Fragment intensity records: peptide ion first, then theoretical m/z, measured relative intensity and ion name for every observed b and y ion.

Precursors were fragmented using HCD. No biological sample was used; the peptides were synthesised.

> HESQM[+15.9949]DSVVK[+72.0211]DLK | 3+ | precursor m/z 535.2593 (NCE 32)
1344.574	0.010 b11
1029.431	0.046 b9
975.536	0.201 y8
930.362	0.025 b8
860.509	0.225 y7
831.294	0.176 b7
773.477	0.532 y6
744.262	0.162 b6
674.408	1.000 y5
629.235	0.097 b5
575.340	0.410 y4
482.199	0.685 b4
416.151	0.173 b7^2+
387.242	0.014 y6^2+
375.224	0.197 y3
372.634	0.130 b6^2+
354.141	0.062 b3
337.708	0.117 y5^2+
315.121	0.247 b5^2+
267.109	0.225 b2
260.197	0.429 y2
241.603	0.151 b4^2+
147.113	0.384 y1

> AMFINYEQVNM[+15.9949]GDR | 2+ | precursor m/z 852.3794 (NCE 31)
1501.674	0.056 y12
1414.613	0.039 b12
1357.592	0.007 b11
1354.606	0.174 y11
1241.521	0.583 y10
1210.556	0.007 b10
1127.479	0.348 y9
1096.513	0.006 b9
997.445	0.034 b8
964.415	0.723 y8
869.386	0.053 b7
835.373	0.580 y7
751.341	0.029 y12^2+
707.314	0.216 y6
677.806	0.015 y11^2+
608.246	0.398 y5
577.280	0.061 b5
564.243	0.013 y9^2+
494.203	0.081 y4
463.237	0.051 b4
418.190	0.115 y7^2+
350.153	0.960 b3
347.167	0.229 y3
290.146	0.016 y2
203.085	1.000 b2

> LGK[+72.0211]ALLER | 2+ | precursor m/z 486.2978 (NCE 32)
858.504	0.740 y7
801.483	0.281 y6
601.367	1.000 y5
555.350	0.015 b5
530.330	0.443 y4
442.266	0.201 b4
429.756	0.036 y7^2+
417.246	0.255 y3
371.229	0.417 b3
304.162	0.388 y2
175.119	0.454 y1
171.113	0.241 b2